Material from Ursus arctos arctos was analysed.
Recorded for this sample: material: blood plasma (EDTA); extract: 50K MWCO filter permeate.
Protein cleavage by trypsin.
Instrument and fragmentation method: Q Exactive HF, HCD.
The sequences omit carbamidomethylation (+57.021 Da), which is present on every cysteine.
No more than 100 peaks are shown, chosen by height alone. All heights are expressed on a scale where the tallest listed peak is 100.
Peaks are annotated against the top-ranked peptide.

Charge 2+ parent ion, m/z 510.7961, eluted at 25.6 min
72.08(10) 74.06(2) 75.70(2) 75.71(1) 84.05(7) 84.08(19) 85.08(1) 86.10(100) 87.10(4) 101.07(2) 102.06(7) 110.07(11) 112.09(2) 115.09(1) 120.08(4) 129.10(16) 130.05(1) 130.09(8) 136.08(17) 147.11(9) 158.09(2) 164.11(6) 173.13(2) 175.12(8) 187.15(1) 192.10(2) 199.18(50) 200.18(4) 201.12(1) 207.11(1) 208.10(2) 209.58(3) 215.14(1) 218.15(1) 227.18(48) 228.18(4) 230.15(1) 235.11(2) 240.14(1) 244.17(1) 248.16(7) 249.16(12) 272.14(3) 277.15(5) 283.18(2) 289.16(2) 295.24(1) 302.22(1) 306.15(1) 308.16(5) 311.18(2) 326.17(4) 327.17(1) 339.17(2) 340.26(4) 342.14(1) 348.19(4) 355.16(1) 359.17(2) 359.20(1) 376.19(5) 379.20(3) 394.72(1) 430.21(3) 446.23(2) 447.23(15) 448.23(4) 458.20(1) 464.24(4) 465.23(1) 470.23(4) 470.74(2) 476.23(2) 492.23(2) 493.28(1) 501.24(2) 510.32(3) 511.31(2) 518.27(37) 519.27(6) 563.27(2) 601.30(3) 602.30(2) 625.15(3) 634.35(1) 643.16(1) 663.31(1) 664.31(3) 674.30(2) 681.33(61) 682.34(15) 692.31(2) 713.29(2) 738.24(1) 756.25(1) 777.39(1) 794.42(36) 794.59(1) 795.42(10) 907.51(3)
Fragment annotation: Imm-L/I (86.10); Imm-L/I isotope (87.10); Imm-R-NH3 (112.09); Imm-Y (136.08); y1-NH3 (158.09); y1 (175.12); a2 (199.18); a2 isotope (200.18); int YA-CO (207.11); b2 (227.18); b2 isotope (228.18); int YA (235.11); int IY-CO (249.16); y2-NH3 (272.14); int IY (277.15); y2 (289.16); int YAA (306.15); b3 (340.26); int IYA (348.19); y3-NH3 (359.17); y3 (376.19); y4-NH3 (430.21); y4 (447.23); y4 isotope (448.23); y5-NH3 (501.24); y5 (518.27); y5 isotope (519.27); y6-NH3 (664.31); y6 (681.33); y6 isotope (682.34); y7-NH3 (777.39); y7 (794.42); y7 isotope (795.42); y8 (907.51)
Hits:
1. LLIYAASNR: near certain, 99%
Formula: C46H77N13O13
Calculated monoisotopic mass: 1019.5764 Da
Explained intensity: 70%
Bonds covered: 8 of 8
Observed mass: 1019.578 Da
Order not fixed by the main ion series: none